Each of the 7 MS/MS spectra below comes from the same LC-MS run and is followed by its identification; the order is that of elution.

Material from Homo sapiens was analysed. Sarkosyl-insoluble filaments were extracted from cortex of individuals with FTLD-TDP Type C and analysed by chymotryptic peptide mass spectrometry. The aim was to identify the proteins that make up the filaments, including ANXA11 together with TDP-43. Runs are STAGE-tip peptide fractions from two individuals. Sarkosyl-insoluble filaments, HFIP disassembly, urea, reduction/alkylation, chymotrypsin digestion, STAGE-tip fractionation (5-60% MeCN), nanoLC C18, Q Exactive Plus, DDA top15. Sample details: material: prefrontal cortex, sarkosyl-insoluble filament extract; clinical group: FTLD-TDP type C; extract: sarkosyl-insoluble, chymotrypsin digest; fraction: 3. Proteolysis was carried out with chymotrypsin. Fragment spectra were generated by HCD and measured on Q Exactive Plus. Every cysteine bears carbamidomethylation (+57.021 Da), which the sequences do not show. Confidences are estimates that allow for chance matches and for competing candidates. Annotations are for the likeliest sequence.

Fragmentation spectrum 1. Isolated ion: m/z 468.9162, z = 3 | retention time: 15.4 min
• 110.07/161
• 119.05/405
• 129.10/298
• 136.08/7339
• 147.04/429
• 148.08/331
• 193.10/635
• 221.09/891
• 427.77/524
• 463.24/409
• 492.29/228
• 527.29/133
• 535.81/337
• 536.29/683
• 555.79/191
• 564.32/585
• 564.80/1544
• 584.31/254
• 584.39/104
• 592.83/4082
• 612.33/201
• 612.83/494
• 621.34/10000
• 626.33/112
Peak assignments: 584.39: y5, 427.77: y8²⁺ +GGR, 492.29: y9²⁺ +E, 535.81: y10²⁺ +S, 564.32: y11²⁺ +G, 592.83: y12²⁺ +G, 621.34: y13²⁺ +G, 221.09: b2 +YG, 584.31: y12-NH3²⁺, 612.33: y13-H2O²⁺, 612.83: y13-NH3²⁺, 193.10: a2, 463.24: precursor-NH3³⁺, 136.08: Imm-Y
Putative peptide: YGGGSEGGRAPKRL (99%)

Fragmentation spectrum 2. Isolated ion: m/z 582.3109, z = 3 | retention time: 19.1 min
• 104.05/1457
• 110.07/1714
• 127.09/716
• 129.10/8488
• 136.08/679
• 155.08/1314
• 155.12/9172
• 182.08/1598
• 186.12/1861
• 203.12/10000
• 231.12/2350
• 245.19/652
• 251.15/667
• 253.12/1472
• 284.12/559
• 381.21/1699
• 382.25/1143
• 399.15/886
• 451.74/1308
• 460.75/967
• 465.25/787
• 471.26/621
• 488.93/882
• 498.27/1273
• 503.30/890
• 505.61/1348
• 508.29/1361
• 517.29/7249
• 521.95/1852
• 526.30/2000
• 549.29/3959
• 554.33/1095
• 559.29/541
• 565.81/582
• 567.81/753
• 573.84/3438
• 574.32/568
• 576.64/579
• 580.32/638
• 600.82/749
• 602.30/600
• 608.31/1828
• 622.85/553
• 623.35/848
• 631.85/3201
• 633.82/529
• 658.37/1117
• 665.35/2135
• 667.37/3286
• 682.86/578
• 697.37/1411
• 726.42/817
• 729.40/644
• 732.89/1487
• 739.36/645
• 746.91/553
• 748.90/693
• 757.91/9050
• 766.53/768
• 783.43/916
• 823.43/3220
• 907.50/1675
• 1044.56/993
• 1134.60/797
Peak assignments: 182.08: y1 +Y, 253.12: y2 +A, 381.21: y3 +K, 623.35: y5 +NK, 907.50: y9, 1044.56: y10 +H, 600.82: y12²⁺ +GV, 665.35: y13²⁺ +E, 729.40: y14²⁺ +K, 757.91: y15²⁺ +G, 505.61: y15³⁺, 823.43: y16²⁺ +M, 549.29: y16³⁺, 231.12: b2 +VM, 602.30: b6, 682.86: b14²⁺, 746.91: b15²⁺ +K, 748.90: y15-H2O²⁺, 203.12: a2, 104.05: Imm-M, 110.07: Imm-H, 136.08: Imm-Y
Putative peptide: VMGKEGVHGGGLNKKAY (99%)

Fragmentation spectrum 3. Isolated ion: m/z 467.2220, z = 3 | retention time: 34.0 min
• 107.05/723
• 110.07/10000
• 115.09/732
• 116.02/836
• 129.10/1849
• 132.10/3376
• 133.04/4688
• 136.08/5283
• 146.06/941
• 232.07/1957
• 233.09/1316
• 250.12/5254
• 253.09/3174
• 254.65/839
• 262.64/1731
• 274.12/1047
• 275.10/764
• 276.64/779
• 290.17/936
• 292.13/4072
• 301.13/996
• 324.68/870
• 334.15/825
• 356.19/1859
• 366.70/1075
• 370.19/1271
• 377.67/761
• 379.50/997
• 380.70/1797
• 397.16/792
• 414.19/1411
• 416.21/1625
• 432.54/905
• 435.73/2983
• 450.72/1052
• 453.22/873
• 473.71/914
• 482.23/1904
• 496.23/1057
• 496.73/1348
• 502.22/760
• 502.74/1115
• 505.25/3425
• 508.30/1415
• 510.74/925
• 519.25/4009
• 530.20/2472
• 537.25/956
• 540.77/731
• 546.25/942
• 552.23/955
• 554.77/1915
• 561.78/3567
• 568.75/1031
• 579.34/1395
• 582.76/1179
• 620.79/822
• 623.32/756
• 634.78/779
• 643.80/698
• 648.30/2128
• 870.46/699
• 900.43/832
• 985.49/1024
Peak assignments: 132.10: y1 +L, 292.13: y2 +C, 870.46: y7, 435.73: y7²⁺, 985.49: y8 +D, 561.78: y9²⁺ +H, 530.20: b4, 900.43: b7 +TRI, 450.72: b7²⁺, 519.25: b8²⁺ +H, 554.77: b9²⁺ +A, 634.78: b10²⁺ +C, 274.12: y2-H2O, 397.16: b3-H2O, 510.74: b8-NH3²⁺, 546.25: b9-NH3²⁺, 250.12: a2, 232.07: internal AC, 253.09: internal HD, 301.13: internal YH, 508.30: internal TRIH, 110.07: Imm-H, 133.04: Imm-C(cam), 136.08: Imm-Y
Putative peptide: NYHDTRIHACL (99%)

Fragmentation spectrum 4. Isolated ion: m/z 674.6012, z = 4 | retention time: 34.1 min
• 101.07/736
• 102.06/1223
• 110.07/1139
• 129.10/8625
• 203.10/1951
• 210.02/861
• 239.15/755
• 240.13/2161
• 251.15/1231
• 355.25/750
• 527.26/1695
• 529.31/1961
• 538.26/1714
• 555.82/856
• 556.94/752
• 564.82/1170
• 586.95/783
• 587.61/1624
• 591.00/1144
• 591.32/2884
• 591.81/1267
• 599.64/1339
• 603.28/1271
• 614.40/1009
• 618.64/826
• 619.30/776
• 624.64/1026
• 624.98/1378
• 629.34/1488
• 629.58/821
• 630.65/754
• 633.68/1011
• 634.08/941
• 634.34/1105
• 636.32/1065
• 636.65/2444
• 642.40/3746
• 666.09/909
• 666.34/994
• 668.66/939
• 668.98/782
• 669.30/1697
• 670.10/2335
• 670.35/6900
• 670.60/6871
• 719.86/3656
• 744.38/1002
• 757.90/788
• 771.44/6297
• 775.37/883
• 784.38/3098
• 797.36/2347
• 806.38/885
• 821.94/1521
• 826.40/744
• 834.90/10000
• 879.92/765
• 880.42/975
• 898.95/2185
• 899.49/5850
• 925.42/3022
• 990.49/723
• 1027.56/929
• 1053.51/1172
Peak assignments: 538.26: y4, 669.30: y5 +M, 797.36: y6 +Q, 925.42: y7 +Q, 1053.51: y8 +K, 527.26: y8²⁺, 591.32: y9²⁺ +K, 719.86: y12²⁺ +GAE, 784.38: y13²⁺ +E, 834.90: y14²⁺ +T, 556.94: y14³⁺, 898.95: y15²⁺ +K, 599.64: y15³⁺, 355.25: b3 +RVV, 529.31: b5 +SS, 642.40: b6 +I, 771.44: b7 +E, 899.49: b8 +Q, 564.82: b10²⁺ +KT, 629.34: b11²⁺ +E, 757.90: b14²⁺ +GAE, 821.94: b15²⁺ +K, 591.00: b16³⁺ +K, 633.68: b17³⁺ +Q, 775.37: y13-H2O²⁺, 826.40: y14-NH3²⁺, 239.15: b2-NH3, 555.82: b10-H2O²⁺, 614.40: a6, 670.10: precursor-H2O⁴⁺, 670.35: precursor-NH3⁴⁺, 101.07: Imm-Q, 102.06: Imm-E, 670.60: precursor-NH3⁴⁺+i
Putative peptide: RVVSSIEQKTEGAEKKQQMAREY (99%)

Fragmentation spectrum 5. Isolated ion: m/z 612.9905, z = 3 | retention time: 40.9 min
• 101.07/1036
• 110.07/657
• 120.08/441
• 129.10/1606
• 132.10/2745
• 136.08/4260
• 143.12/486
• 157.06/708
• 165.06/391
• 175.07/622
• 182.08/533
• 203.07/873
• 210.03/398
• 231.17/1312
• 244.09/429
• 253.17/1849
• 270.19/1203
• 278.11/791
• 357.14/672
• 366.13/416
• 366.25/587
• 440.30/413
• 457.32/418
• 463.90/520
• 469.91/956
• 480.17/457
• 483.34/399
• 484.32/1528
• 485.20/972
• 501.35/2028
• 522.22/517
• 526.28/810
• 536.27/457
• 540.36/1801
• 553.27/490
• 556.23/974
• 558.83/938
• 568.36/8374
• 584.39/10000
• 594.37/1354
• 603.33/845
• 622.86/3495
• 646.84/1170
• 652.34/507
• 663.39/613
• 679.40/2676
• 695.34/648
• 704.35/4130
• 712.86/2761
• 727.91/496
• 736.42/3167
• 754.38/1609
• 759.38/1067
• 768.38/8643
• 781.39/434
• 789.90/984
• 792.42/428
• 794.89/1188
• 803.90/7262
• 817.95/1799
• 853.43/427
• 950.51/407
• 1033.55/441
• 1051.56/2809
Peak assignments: 132.10: y1 +L, 231.17: y2 +V, 553.27: b5, 652.34: b6 +V, 950.51: b9 +ARA, 1051.56: b10 +T, 526.28: b10²⁺, 603.33: b12²⁺ +PG, 646.84: b13²⁺ +S, 704.35: b14²⁺ +D, 768.38: b15²⁺ +Q, 803.90: b16²⁺ +A, 853.43: b17²⁺ +V, 1033.55: b10-H2O, 695.34: b14-H2O²⁺, 759.38: b15-H2O²⁺, 794.89: b16-H2O²⁺, 357.14: internal PGSD, 485.20: internal PGSDQ, 556.23: internal PGSDQA, 101.07: Imm-Q, 110.07: Imm-H
Putative peptide: LSQSHVARATPGSDQAVL (99%)

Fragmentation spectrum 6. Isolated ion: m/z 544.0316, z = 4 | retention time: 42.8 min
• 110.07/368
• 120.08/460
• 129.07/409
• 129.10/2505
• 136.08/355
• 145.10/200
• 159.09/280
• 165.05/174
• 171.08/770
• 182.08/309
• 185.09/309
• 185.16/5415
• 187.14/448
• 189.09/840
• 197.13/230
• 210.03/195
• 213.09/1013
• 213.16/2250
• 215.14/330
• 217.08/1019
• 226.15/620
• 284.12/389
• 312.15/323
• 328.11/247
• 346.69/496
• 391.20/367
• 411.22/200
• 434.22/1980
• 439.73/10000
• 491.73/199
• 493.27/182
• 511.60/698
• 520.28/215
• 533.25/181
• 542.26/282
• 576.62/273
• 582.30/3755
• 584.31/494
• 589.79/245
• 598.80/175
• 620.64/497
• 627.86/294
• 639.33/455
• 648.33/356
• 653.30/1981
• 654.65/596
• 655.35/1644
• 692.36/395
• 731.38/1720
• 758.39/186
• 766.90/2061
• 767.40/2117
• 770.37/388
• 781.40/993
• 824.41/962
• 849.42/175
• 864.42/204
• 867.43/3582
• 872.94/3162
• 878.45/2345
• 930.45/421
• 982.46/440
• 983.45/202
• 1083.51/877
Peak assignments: 653.30: y4, 781.40: y5 +K, 391.20: y5²⁺, 878.45: y6 +P, 439.73: y6²⁺, 731.38: y11²⁺, 766.90: y12²⁺ +A, 511.60: y12³⁺, 824.41: y13²⁺ +D, 872.94: y14²⁺ +P, 582.30: y14³⁺, 930.45: y15²⁺ +D, 620.64: y15³⁺, 213.16: b2 +VL, 648.33: b12²⁺, 758.39: y12-NH3²⁺, 411.22: b4-H2O, 639.33: b12-H2O²⁺, 185.16: a2, 185.09: internal PS, 187.14: internal LT-CO, 189.09: internal TD-CO, 197.13: internal LT-H2O, 213.09: internal DP, 215.14: internal LT, 217.08: internal TD, 226.15: internal PK, 284.12: internal PDA, 328.11: internal DPD, 584.31: internal PSRKD, 136.08: Imm-Y, 159.09: Imm-W, 767.40: y12²⁺+i
Putative peptide: VLTDPDAPSRKDPKYREW (99%)

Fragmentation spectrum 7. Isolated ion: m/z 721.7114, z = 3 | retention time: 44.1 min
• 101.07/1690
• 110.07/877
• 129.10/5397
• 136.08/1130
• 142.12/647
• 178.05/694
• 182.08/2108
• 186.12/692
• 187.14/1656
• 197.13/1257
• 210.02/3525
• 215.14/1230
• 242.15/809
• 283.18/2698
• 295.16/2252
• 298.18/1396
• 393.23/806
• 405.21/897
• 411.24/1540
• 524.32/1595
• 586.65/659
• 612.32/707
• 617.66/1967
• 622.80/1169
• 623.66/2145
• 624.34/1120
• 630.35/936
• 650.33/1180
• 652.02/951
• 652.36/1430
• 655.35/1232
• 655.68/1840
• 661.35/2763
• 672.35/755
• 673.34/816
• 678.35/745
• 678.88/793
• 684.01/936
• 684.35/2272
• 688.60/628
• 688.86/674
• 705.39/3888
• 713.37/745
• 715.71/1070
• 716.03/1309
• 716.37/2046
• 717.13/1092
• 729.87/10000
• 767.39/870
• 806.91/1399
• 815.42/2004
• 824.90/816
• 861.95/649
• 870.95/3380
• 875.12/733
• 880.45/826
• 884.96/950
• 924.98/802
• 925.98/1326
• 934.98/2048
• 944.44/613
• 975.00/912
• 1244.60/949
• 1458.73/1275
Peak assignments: 182.08: y1 +Y, 295.16: y2 +L, 705.39: y6, 767.39: y12²⁺, 824.90: y13²⁺ +D, 975.00: y16²⁺ +TAK, 650.33: y16³⁺, 684.01: y17³⁺ +T, 215.14: b2 +LT, 630.35: b6, 672.35: b11²⁺, 1458.73: b12 +D, 729.87: b12²⁺, 806.91: b14²⁺ +PG, 870.95: b15²⁺ +K, 934.98: b16²⁺ +Q, 405.21: y3-H2O, 197.13: b2-H2O, 298.18: b3-H2O, 861.95: b15-H2O²⁺, 925.98: b16-H2O²⁺, 187.14: a2, 715.71: precursor-H2O³⁺, 716.03: precursor-NH3³⁺, 186.12: internal GK, 242.15: internal QL, 283.18: internal PGK, 411.24: internal PGKQ, 524.32: internal PGKQL, 101.07: Imm-Q, 136.08: Imm-Y, 684.35: y17³⁺+i, 716.37: precursor-NH3³⁺+i
Putative peptide: LTTAKDKNRWEDPGKQLY (99%)